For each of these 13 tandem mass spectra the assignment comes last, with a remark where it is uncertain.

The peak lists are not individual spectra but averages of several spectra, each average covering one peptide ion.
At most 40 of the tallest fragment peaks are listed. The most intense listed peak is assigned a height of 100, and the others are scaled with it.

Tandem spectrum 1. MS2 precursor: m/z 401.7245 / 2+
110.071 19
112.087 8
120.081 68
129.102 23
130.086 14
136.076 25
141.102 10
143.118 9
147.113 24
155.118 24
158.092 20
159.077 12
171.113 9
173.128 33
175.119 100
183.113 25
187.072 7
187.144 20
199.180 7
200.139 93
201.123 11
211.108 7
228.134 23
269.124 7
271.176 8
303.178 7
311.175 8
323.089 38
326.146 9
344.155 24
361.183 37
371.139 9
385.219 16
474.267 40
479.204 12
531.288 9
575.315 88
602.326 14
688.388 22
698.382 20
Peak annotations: {"y1 +R": 175.119, "y3 +GE": 361.183, "y4 +I": 474.267, "y5 +T": 575.315, "b2 +NL": 228.134, "y1-NH3": 158.092, "y3-NH3": 344.155, "b2-NH3": 211.108, "b3-H2O": 311.175, "a2": 200.139, "internal-IG-CO": 143.118, "internal-GE-CO": 159.077, "internal-IG": 171.113, "internal-GE": 187.072, "immonium R-NH3": 112.087}
Peptide matches:
  NLTIGER: near certain, 99%
Elemental formula: C33H59N11O12 | Monoisotopic mass: 801.4345 Da

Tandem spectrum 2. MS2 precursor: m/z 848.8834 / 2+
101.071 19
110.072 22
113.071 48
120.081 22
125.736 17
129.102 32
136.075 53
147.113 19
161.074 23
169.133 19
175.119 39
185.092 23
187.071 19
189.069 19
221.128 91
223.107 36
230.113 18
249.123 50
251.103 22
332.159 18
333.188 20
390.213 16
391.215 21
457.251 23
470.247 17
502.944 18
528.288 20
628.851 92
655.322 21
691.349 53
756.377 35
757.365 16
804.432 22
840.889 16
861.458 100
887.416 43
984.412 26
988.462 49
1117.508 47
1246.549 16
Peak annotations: {"y1 +R": 175.119, "y3 +SA": 333.188, "y4 +H": 470.247, "y6 +NA": 655.322, "y7 +T": 756.377, "y8 +M": 887.416, "y9 +T": 988.462, "y10 +E": 1117.508, "y11 +Q(deam)": 1246.549, "b2 +TF": 249.123, "b3-H2O": 332.159, "a2": 221.128, "immonium H": 110.072, "immonium F": 120.081}
Peptide matches:
  TFTTQ(deam)ETMTNAHSAR: near certain, 99%
Elemental formula: C69H109N21O27S | Monoisotopic mass: 1695.7522 Da

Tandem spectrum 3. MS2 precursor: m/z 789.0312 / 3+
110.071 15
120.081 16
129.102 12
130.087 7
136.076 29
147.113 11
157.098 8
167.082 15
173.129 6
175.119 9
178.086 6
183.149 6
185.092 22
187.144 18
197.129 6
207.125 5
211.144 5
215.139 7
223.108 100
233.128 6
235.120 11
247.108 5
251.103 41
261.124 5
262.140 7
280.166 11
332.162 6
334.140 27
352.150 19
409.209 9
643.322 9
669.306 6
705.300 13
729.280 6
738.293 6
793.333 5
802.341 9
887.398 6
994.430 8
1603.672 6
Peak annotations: {"y1 +K": 147.113, "y2 +D": 262.140, "y3 +F": 409.209, "y5 +PH": 643.322, "y8 +ALE(k)": 994.430, "y13": 1603.672, "y13 2+": 802.341, "b2 +SY": 251.103, "b3 +T": 352.150, "y1-H2O": 129.102, "y1-NH3": 130.087, "y13-H2O 2+": 793.333, "b3-H2O": 334.140, "a2": 223.108, "internal-PS-CO": 157.098, "internal-PS-H2O": 167.082, "internal-LP-CO": 183.149, "internal-PS": 185.092, "internal-TL-CO": 187.144, "internal-TL-H2O": 197.129, "internal-PH-CO": 207.125, "internal-LP": 211.144, "internal-TL": 215.139, "internal-PY-CO": 233.128, "internal-PH": 235.120, "internal-PY": 261.124, "internal-PYA": 332.162, "immonium H": 110.071, "immonium F": 120.081, "immonium Y": 136.076}
Peptide matches:
  SYTLPSLPYAYDALEPHFDK plus a potassium ion in place of a proton (+37.956 Da), site not determined: very likely, 90%

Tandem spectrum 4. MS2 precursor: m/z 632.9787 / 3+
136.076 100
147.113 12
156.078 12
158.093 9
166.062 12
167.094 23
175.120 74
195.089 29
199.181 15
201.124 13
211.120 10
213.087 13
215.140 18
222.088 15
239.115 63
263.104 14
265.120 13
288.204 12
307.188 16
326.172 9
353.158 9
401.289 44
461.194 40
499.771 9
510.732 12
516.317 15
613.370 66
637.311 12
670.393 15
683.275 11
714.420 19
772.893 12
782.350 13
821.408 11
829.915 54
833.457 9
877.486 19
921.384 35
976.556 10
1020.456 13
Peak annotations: {"y1 +R": 175.120, "y2 +L": 288.204, "y3 +I": 401.289, "y4 +D": 516.317, "y5 +P": 613.370, "y5 2+": 307.188, "y6 +T": 714.420, "y7 +Y": 877.486, "y8 +V": 976.556, "y13 2+": 772.893, "y14 2+ +N": 829.915, "b2 +TH": 239.115, "b3 +N": 353.158, "b6 +QGV": 637.311, "b8 +FD(na)": 921.384, "b8 2+": 461.194, "b9 +V": 1020.456, "b9 2+": 510.732, "y1-NH3": 158.093, "y14-NH3 2+": 821.408, "a2": 211.120, "internal-PD": 213.087, "internal-YT": 265.120, "internal-PDI": 326.172, "immonium Y": 136.076}
Peptide matches:
  THNQGVFDVYTPDILR with a sodium ion in place of a proton (+21.982 Da) (unlocalised): near certain, 99%

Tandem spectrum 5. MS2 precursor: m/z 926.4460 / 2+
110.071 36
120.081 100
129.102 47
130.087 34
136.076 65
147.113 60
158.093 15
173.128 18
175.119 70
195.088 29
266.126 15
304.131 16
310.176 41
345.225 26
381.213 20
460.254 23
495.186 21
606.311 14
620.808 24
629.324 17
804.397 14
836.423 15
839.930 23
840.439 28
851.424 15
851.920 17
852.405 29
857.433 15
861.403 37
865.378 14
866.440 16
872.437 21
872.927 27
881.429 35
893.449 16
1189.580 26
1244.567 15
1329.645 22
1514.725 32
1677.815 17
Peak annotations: {"y7": 804.397, "y11": 1189.580, "y15": 1677.815, "b3-H2O": 304.131, "immonium F": 120.081, "immonium Y": 136.076}
Peptide matches:
  SSFNNINASISSINAYK, carrying a sodium ion in place of a proton (+21.982 Da) at an undetermined site: toss-up, 60%
  another sequence or form: toss-up, 40%

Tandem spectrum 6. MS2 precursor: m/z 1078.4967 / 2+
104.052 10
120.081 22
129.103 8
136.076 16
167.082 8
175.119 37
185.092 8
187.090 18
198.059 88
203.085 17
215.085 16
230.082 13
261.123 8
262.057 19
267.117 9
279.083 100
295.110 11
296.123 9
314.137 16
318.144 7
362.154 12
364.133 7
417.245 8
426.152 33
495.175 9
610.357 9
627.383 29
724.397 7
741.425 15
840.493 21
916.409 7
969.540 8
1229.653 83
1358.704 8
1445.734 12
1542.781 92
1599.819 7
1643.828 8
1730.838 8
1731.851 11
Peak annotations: {"y1 +R": 175.119, "y3 +LE": 417.245, "y5 +PI": 627.383, "y6 +N": 741.425, "y7 +V": 840.493, "y8 +E": 969.540, "y10 +PY": 1229.653, "y11 +E": 1358.704, "y5-NH3": 610.357, "y6-NH3": 724.397, "immonium M": 104.052, "immonium F": 120.081, "immonium Y": 136.076}
Peptide matches:
  MMFSTPCEPYEVNPILER: very likely, 90%
Elemental formula: C95H146N22O29S3 | Monoisotopic mass: 2154.9788 Da

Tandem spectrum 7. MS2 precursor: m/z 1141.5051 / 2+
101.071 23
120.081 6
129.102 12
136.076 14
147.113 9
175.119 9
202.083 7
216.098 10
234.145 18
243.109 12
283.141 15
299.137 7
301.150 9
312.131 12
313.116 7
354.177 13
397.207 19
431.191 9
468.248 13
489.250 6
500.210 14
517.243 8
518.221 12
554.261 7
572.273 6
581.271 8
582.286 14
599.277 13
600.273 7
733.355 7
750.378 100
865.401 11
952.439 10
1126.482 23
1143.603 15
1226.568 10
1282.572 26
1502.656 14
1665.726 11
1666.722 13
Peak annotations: {"y1 +K": 147.113, "y2 +S": 234.145, "y3 +Y": 397.207, "y4 +A": 468.248, "y5 +N": 582.286, "y7 +PA": 750.378, "y8 +D": 865.401, "y9 +S": 952.439, "y10 +C(pam)": 1126.482, "y12 +GV": 1282.572, "y14 +GY": 1502.656, "y15 +Y": 1665.726, "b4": 431.191, "b5 +S": 518.221, "y1-H2O": 129.102, "y7-NH3": 733.355, "b3-H2O": 299.137, "b5-H2O": 500.210, "b6-H2O": 599.277, "internal-NS": 202.083, "internal-SQ": 216.098, "internal-QN": 243.109, "internal-PAN": 283.141, "internal-NSV": 301.150, "internal-PANA": 354.177, "internal-PANAY": 517.243, "immonium Q": 101.071, "immonium Y": 136.076, "b6-H2O 13C": 600.273, "y15 13C": 1666.722}
Peptide matches:
  TSQNSVYGYGVC(pam)SDPANAYSK: near certain, 99%
Elemental formula: C97H144N26O36S | Monoisotopic mass: 2280.9957 Da

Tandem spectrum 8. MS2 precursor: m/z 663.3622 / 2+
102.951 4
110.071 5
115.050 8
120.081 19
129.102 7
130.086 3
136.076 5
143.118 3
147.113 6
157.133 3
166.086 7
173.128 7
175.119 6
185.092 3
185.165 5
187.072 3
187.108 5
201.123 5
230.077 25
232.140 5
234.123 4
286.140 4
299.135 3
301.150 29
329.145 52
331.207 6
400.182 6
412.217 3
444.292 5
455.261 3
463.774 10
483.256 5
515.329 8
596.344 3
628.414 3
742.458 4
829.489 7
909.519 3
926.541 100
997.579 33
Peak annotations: {"y1 +R": 175.119, "y2 +G": 232.140, "y3 +V": 331.207, "y4 +I": 444.292, "y5 +A": 515.329, "y6 +L": 628.414, "y7 +N": 742.458, "y8 +S": 829.489, "y9 +P": 926.541, "y9 2+": 463.774, "y10 +A": 997.579, "b1 +(carb)-A": 115.050, "b2 +D": 230.077, "b3 +V": 329.145, "b4 +A": 400.182, "y9-NH3": 909.519, "y9-NH3 2+": 455.261, "a3": 301.150, "internal-PS": 185.092, "internal-DVA": 286.140, "internal-PSN": 299.135, "internal-PSNL": 412.217, "internal-PSNLA": 483.256, "internal-PSNLAI": 596.344}
Peptide matches:
  (carb)-ADVAPSNLAIVGR: near certain, 99%
Elemental formula: C56H96N18O19 | Monoisotopic mass: 1324.7099 Da

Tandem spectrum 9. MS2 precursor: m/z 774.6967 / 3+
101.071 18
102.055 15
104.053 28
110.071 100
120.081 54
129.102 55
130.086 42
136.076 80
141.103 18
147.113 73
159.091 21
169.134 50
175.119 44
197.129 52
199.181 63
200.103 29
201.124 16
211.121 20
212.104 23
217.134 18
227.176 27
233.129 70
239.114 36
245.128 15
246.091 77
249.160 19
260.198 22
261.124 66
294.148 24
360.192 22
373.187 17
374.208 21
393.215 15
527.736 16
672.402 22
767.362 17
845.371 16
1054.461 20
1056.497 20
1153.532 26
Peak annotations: {"y1 +K": 147.113, "y2 +M(ox)": 294.148, "b2 +VP": 197.129, "b3 +Y": 360.192, "b10": 1153.532, "y1-H2O": 129.102, "y1-NH3": 130.086, "y3-CH4SO": 393.215, "y7-CH4SO": 767.362, "a2": 169.134, "internal-PYI": 374.208, "immonium Q": 101.071, "immonium M": 104.053, "immonium Y": 136.076}
Peptide matches:
  VPYIAQVMNDAPAVASTDYM(ox)K plus a sodium ion in place of a proton (+21.982 Da), site not determined: likely, 75%
  VPYIAQVM(ox)NDAPAVASTDYMK with a sodium ion in place of a proton (+21.982 Da) (unlocalised): long shot, 15%

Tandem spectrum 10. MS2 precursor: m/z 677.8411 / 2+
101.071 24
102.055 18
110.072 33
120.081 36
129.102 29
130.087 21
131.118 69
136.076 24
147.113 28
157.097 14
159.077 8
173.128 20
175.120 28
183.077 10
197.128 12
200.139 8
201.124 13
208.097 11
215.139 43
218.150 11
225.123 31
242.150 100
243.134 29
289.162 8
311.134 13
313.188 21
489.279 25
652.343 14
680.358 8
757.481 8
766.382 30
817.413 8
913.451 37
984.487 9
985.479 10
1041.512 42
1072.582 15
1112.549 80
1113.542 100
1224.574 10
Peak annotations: {"y1 +R": 175.120, "y2 +N": 289.162, "y4 +SL": 489.279, "y5 +Y": 652.343, "y6 +N": 766.382, "y8 +AF(deam)": 985.479, "y10 +AG": 1113.542, "b2 +LQ": 242.150, "b3 +A": 313.188, "y11-NH3": 1224.574, "b2-NH3": 225.123, "internal-SL-CO": 173.128, "internal-SL": 201.124, "immonium Q": 101.071, "immonium F": 120.081, "immonium Y": 136.076}
Peptide matches:
  LQAGAF(deam)NYSLNR: near certain, 99%
Elemental formula: C60H91N17O19 | Monoisotopic mass: 1353.6677 Da

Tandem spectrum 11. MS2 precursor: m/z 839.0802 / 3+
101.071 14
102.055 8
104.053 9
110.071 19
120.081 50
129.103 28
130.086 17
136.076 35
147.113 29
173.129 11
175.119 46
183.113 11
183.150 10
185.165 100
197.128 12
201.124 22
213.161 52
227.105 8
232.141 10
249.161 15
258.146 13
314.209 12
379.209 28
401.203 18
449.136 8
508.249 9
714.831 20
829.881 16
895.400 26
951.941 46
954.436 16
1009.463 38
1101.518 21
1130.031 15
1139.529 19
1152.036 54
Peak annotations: {"y1 +R": 175.119, "y2 +G": 232.141, "y3 +F": 379.209, "y4 +E": 508.249, "y8": 954.436, "y11 +GGA": 1139.529, "y16 2+": 829.881, "y17 2+ +M": 895.400, "y18 2+ +I": 951.941, "y19 2+ +D": 1009.463, "y21 2+ +AL": 1101.518, "y22 2+ +T": 1152.036, "b2 +IV": 213.161, "b3 +T": 314.209, "a2": 185.165, "internal-VT-CO": 173.129, "internal-VT-H2O": 183.113, "internal-VT": 201.124, "internal-TALD": 401.203, "immonium E": 102.055, "immonium M": 104.053, "immonium F": 120.081}
Peptide matches:
  IVTALDIMTEGPLGGAAFNNEFGR with a sodium ion in place of a proton (+21.982 Da) (unlocalised): near certain, 99%

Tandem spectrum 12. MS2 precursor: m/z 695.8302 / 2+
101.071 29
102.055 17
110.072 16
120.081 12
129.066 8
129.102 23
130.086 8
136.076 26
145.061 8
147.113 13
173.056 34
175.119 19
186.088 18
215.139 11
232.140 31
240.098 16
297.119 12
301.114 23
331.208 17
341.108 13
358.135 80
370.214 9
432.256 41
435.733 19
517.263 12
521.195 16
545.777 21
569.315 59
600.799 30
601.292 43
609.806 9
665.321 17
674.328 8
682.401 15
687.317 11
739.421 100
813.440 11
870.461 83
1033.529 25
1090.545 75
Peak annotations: {"y1 +R": 175.119, "y2 +G": 232.140, "y3 +V": 331.208, "y4 +T": 432.256, "y5 +H": 569.315, "y6 +L": 682.401, "y7 +G": 739.421, "y7 2+": 370.214, "y8 +M": 870.461, "y8 2+": 435.733, "y9 +Y": 1033.529, "y9 2+": 517.263, "y10 +G": 1090.545, "y10 2+": 545.777, "y11 2+ +Q": 609.806, "b1 +(carb)-E": 173.056, "b2 +Q": 301.114, "b3 +G": 358.135, "b4 +Y": 521.195, "y11-H2O 2+": 600.799, "y11-NH3 2+": 601.292, "b3-NH3": 341.108, "a1": 145.061, "parent-NH3 2+": 687.317, "internal-QG": 186.088, "immonium Q": 101.071, "immonium E": 102.055, "immonium H": 110.072, "immonium Y": 136.076}
Peptide matches:
  (carb)-EQGYMGLHTVGR: near certain, 99%
Elemental formula: C58H91N19O19S | Monoisotopic mass: 1389.6459 Da

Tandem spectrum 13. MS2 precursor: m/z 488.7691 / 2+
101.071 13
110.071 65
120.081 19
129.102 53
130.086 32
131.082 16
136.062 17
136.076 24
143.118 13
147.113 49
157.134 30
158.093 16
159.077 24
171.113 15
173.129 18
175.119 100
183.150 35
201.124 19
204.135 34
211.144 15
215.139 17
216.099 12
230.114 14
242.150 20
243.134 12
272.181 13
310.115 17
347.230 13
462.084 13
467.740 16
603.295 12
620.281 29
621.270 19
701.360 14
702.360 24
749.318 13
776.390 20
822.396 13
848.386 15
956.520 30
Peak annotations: {"y1 +K": 147.113, "y3 +TV": 347.230, "b2 +TG": 159.077, "b3 +G": 216.099, "y1-H2O": 129.102, "y1-NH3": 130.086, "a2": 131.082}
Peptide matches:
  TGGTIEATVK: very likely, 90%
Elemental formula: C41H73N11O16 | Monoisotopic mass: 975.5237 Da

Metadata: The biological material was derived from Escherichia coli. Fragmented using HCD.